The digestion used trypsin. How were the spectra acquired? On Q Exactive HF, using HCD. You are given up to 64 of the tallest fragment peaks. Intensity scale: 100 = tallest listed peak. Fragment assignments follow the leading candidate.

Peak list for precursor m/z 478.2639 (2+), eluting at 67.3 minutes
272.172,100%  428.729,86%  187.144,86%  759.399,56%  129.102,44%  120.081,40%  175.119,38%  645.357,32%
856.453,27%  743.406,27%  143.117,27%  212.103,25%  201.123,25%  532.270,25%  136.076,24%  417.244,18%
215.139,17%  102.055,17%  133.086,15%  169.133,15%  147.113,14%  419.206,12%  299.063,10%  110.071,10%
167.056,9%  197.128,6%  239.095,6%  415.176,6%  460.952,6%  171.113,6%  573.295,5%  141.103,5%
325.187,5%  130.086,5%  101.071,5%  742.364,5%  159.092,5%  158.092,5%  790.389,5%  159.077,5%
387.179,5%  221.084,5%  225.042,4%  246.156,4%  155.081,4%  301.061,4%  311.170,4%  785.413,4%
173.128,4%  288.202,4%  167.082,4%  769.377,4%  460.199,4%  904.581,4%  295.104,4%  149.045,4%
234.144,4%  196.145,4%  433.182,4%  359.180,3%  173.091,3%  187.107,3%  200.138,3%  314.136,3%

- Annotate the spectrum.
  175.12 y(1) +R, 417.24 y(3) +LE, 532.27 y(4) +D, 645.36 y(5) +L, 759.40 y(6) +N, 856.45 y(7) +P, 428.73 y(7) 2+, 197.13 b(2) +VP, 311.17 b(3) +N, 158.09 y(1)-NH3, 742.36 y(6)-NH3, 169.13 a(2), 325.19 int PNL, 102.06 imm. E

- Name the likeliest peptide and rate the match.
    VPNLDLER	0.99